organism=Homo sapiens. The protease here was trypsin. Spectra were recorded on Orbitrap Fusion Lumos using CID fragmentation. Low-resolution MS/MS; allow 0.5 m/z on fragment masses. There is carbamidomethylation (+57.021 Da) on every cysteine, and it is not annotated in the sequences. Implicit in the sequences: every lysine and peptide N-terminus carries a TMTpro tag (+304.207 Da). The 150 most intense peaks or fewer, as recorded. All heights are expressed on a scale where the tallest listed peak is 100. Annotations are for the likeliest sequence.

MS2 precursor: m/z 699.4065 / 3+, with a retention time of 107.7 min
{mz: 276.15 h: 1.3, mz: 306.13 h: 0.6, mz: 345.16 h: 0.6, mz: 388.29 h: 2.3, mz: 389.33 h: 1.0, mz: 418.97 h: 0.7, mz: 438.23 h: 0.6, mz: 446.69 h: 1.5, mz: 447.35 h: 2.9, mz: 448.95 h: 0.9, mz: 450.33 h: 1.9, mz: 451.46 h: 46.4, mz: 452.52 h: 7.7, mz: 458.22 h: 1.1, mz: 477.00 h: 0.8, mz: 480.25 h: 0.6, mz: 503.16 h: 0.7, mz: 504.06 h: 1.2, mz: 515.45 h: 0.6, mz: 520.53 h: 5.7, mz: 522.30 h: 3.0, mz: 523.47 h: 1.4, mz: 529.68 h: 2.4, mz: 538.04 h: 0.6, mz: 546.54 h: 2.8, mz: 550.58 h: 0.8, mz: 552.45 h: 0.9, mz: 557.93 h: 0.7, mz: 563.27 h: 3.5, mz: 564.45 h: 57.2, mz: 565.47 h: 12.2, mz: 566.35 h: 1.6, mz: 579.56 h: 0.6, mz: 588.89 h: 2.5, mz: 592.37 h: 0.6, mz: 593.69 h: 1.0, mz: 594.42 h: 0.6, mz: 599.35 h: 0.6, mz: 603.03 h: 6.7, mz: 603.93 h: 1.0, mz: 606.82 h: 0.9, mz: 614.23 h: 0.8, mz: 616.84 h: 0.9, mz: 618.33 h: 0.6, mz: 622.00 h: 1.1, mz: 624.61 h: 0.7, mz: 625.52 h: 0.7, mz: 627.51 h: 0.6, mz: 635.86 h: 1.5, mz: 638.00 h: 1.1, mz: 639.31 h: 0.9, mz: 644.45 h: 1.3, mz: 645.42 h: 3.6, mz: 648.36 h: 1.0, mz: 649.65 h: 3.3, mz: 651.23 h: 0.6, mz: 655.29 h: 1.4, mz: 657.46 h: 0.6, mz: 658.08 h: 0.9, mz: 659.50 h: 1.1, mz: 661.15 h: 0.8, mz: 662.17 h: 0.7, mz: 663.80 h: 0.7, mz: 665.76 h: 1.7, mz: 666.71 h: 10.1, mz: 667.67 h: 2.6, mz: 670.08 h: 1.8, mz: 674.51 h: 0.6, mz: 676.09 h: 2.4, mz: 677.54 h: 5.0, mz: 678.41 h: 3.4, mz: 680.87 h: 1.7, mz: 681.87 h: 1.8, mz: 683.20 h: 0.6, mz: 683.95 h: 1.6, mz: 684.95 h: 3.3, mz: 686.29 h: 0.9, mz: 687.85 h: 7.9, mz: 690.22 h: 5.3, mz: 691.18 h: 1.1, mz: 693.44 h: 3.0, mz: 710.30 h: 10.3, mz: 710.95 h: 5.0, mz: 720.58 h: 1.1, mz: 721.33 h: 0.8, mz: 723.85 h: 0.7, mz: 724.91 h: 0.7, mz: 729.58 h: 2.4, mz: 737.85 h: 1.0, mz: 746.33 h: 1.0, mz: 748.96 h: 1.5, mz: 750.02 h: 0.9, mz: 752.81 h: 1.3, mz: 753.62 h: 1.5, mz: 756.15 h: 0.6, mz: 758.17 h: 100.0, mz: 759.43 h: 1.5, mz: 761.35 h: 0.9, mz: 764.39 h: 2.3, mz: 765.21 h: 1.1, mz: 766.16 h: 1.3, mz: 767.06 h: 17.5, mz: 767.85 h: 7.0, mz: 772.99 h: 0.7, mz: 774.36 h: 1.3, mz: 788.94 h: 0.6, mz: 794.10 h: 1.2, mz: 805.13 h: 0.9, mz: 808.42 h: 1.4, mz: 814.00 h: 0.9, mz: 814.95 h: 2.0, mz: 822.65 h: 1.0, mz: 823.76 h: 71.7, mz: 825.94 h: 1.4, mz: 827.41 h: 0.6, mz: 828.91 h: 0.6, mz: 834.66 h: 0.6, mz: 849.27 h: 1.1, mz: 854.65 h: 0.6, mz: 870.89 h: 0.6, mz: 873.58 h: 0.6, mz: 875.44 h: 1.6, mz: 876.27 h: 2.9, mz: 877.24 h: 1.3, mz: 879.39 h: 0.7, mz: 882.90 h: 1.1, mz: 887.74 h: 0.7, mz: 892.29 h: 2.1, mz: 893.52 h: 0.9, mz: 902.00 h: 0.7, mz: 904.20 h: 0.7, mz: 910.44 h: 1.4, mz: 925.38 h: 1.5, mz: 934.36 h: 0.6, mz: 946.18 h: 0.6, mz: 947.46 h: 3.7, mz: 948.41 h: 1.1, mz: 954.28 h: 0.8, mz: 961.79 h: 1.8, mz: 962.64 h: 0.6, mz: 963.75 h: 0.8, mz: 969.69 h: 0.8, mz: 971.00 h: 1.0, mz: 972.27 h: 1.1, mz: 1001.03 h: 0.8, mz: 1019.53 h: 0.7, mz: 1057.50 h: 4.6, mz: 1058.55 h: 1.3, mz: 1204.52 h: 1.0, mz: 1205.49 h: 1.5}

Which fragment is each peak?
451.46 y1 +K
564.45 y2 +L
677.54 y3 +L
764.39 y4 +S
1057.50 b6
603.03 b7^2 +F
666.71 b8^2 +Q
710.30 b9^2 +S
767.06 b10^2 +L
823.76 b11^2 +L
758.17 b10-18^2 or y10^2
452.52 y1 M+1
565.47 y2 M+1
765.21 y4 M+1
1058.55 b6 M+1

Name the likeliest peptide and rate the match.
- IYNQSFFQSLLK: confident, 99%

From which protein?
[F-actin]-monooxygenase MICAL1 (MICAL1, Q8TDZ2), residues 264 to 275.

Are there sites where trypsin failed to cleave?
None.

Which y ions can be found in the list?
y1, y2, y3 and y4.